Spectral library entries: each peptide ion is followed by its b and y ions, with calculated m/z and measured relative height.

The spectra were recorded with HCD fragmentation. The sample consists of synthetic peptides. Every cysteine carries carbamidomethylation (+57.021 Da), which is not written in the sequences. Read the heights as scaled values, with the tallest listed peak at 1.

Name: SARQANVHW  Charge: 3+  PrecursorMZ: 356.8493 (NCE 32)
158.092 | 0.040 b3^2;
159.076 | 0.160 b2;
205.097 | 0.230 y1;
222.122 | 0.080 b4^2;
315.178 | 0.710 b3;
342.156 | 1.000 y2;
441.224 | 0.120 y3;
443.236 | 0.530 b4;
455.736 | 0.070 y7^2;
491.254 | 0.080 y8^2;
514.273 | 0.220 b5;
555.267 | 0.080 y4;
626.305 | 0.040 y5;
628.316 | 0.200 b6;
727.385 | 0.040 b7

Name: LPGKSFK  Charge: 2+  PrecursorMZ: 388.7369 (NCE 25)
147.113 | 0.020 y1;
211.144 | 0.030 b2;
332.195 | 1.000 y6^2;
381.213 | 0.030 y3;
509.308 | 0.010 y4;
566.330 | 0.170 y5;
663.382 | 0.410 y6

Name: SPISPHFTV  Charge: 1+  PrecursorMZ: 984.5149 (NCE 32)
185.092 | 0.090 b2;
298.176 | 0.150 b3;
366.202 | 0.040 y3;
385.208 | 0.180 b4;
482.261 | 0.060 b5;
503.261 | 0.450 y4;
600.314 | 1.000 y5;
619.320 | 0.340 b6;
687.346 | 0.270 y6;
766.388 | 0.330 b7;
800.430 | 0.040 y7;
867.436 | 0.170 b8;
897.483 | 0.060 y8

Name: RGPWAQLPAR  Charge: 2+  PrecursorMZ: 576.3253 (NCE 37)
175.119 | 1.000 y1;
214.130 | 0.115 b2;
246.156 | 0.013 y2;
284.653 | 0.077 b5^2;
343.209 | 0.256 y3;
348.682 | 0.064 b6^2;
405.224 | 0.026 b7^2;
456.293 | 0.115 y4;
469.764 | 0.064 y8^2;
497.262 | 0.115 b4;
498.275 | 0.051 y9^2;
584.352 | 0.167 y5;
655.389 | 0.295 y6;
696.358 | 0.577 b6;
809.442 | 0.590 b7;
841.468 | 0.128 y7;
938.521 | 0.474 y8;
977.532 | 0.282 b9;
995.542 | 0.680 y9

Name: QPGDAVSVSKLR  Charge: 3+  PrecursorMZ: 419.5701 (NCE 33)
175.119 | 0.150 y1;
252.169 | 0.090 y4^2;
288.203 | 0.120 y2;
301.703 | 0.060 y5^2;
345.219 | 0.240 y6^2;
394.753 | 0.130 y7^2;
416.298 | 0.150 y3;
430.272 | 0.110 y8^2;
487.785 | 0.030 y9^2;
503.330 | 0.980 y4;
516.296 | 0.110 y10^2;
564.822 | 0.010 y11^2;
602.398 | 0.310 y5;
689.430 | 1.000 y6;
788.499 | 0.080 y7;
859.536 | 0.030 y8

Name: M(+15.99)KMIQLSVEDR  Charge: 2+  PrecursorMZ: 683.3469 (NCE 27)
175.119 | 0.250 y1;
276.138 | 0.583 b2;
290.146 | 0.167 y2;
407.178 | 0.667 b3;
419.188 | 0.083 y3;
518.257 | 0.083 y4;
520.262 | 0.333 b4;
605.289 | 0.500 y5;
609.829 | 0.083 y10^2;
648.321 | 0.083 b5;
718.373 | 0.500 y6;
761.405 | 0.167 b6;
846.432 | 0.833 y7;
959.516 | 0.917 y8;
1090.556 | 1.000 y9

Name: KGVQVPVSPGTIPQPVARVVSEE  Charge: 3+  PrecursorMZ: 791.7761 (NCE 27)
148.060 | 0.119 y1;
277.103 | 0.017 y2;
364.135 | 0.068 y3;
463.203 | 0.017 y4;
475.277 | 0.034 b10^2;
493.269 | 0.153 y9^2;
512.319 | 0.305 b5;
525.801 | 0.119 b11^2;
582.343 | 0.034 b12^2;
605.825 | 0.983 y11^2;
662.367 | 0.051 y12^2;
708.440 | 0.119 b7;
718.373 | 0.085 y6;
789.410 | 0.068 y7;
789.928 | 0.051 y15^2;
795.472 | 0.390 b8;
888.479 | 0.034 y8;
931.505 | 0.017 y18^2;
956.062 | 0.034 b19^2;
985.531 | 1.000 y9;
1005.597 | 0.169 b20^2;
1049.113 | 0.034 b21^2;
1050.594 | 0.220 b11;
1113.590 | 0.051 y10;
1163.678 | 0.644 b12;
1210.643 | 0.729 y11

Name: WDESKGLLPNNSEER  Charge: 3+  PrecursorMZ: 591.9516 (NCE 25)
175.119 | 0.022 y1;
302.114 | 0.077 b2;
304.162 | 0.055 y2;
423.191 | 1.000 y7^2;
433.204 | 0.033 y3;
465.240 | 0.055 b8^2;
479.733 | 0.055 y8^2;
520.236 | 0.088 y4;
628.833 | 0.022 y11^2;
634.279 | 0.121 y5;
672.349 | 0.077 y12^2;
736.871 | 0.209 y13^2;
748.322 | 0.110 y6;
794.384 | 0.363 y14^2;
800.368 | 0.044 b14^2;
816.389 | 0.110 b7;
845.375 | 0.517 y7;
929.473 | 0.275 b8;
958.459 | 0.033 y8;
1128.564 | 0.022 y10

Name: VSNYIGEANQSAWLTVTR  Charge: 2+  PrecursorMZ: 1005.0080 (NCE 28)
175.119 | 0.080 y1;
187.108 | 0.020 b2;
276.167 | 0.260 y2;
301.151 | 0.350 b3;
375.235 | 0.190 y3;
464.214 | 0.540 b4;
476.283 | 0.400 y4;
577.298 | 0.190 b5;
589.367 | 0.260 y5;
634.320 | 0.040 b6;
763.362 | 0.050 b7;
773.405 | 0.080 y14^2;
775.446 | 0.290 y6;
834.399 | 0.050 b8;
846.483 | 0.170 y7;
854.936 | 0.040 y15^2;
933.515 | 0.320 y8;
948.442 | 0.030 b9;
1061.574 | 0.200 y9;
1076.501 | 0.040 b10;
1175.617 | 0.410 y10;
1234.570 | 0.010 b12;
1246.654 | 0.420 y11;
1375.696 | 0.190 y12;
1420.649 | 0.010 b13;
1432.718 | 1.000 y13;
1545.802 | 0.190 y14

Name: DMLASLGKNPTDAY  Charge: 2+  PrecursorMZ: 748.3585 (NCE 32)
182.081 | 0.560 y1;
247.075 | 1.000 b2;
253.118 | 0.280 y2;
360.159 | 0.620 b3;
368.145 | 0.020 y3;
431.196 | 0.220 b4;
469.193 | 0.020 y4;
514.266 | 0.060 b10^2;
518.228 | 0.070 b5;
566.246 | 0.420 y5;
631.312 | 0.040 b6;
680.289 | 0.100 y6;
808.384 | 0.080 y7;
865.405 | 0.380 y8;
930.471 | 0.130 b9;
978.489 | 0.130 y9;
1065.521 | 0.180 y10;
1136.558 | 0.150 y11;
1243.599 | 0.060 b12;
1249.642 | 0.020 y12

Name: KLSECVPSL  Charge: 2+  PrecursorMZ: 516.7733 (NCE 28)
132.102 | 0.150 y1;
219.134 | 0.070 y2;
242.186 | 0.020 b2;
309.649 | 0.030 b5^2;
316.187 | 0.980 y3;
329.218 | 0.020 b3;
359.184 | 0.020 b6^2;
407.710 | 0.030 b7^2;
415.255 | 0.030 y4;
451.226 | 0.020 b8^2;
458.261 | 0.030 b4;
618.292 | 0.120 b5;
717.360 | 1.000 b6;
901.445 | 0.180 b8

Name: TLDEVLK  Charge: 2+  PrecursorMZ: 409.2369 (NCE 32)
147.113 | 0.310 y1;
215.139 | 0.180 b2;
260.197 | 0.480 y2;
330.166 | 0.040 b3;
358.713 | 0.010 y6^2;
359.265 | 0.160 y3;
459.209 | 0.020 b4;
488.308 | 0.150 y4;
603.335 | 1.000 y5;
716.419 | 0.240 y6